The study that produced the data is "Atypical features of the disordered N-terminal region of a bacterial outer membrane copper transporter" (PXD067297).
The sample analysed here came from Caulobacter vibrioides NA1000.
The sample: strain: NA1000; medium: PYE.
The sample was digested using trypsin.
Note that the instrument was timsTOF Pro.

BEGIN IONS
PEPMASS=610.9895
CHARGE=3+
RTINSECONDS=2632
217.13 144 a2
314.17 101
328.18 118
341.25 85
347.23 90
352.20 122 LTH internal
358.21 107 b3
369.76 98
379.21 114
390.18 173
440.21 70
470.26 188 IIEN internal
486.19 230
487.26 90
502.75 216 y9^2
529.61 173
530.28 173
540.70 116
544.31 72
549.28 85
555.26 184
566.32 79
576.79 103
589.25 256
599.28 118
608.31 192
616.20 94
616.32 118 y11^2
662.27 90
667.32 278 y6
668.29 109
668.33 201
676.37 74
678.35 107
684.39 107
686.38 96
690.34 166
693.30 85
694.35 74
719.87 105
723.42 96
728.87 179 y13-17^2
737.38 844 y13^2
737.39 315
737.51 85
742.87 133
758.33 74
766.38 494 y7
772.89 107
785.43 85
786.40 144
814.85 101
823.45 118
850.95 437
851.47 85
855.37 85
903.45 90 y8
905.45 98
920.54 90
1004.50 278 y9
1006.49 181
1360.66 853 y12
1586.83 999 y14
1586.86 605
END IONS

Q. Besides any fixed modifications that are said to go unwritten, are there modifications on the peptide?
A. No modifications to list.

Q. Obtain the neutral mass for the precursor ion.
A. 1829.947 Da, the result of (m/z minus 1.00728) times 3.

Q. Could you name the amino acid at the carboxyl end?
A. It is arginine (R).

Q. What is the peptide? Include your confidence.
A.
* MLIIENLTHVYGNGTR (confident, 99%)

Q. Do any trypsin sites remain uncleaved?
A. No, none.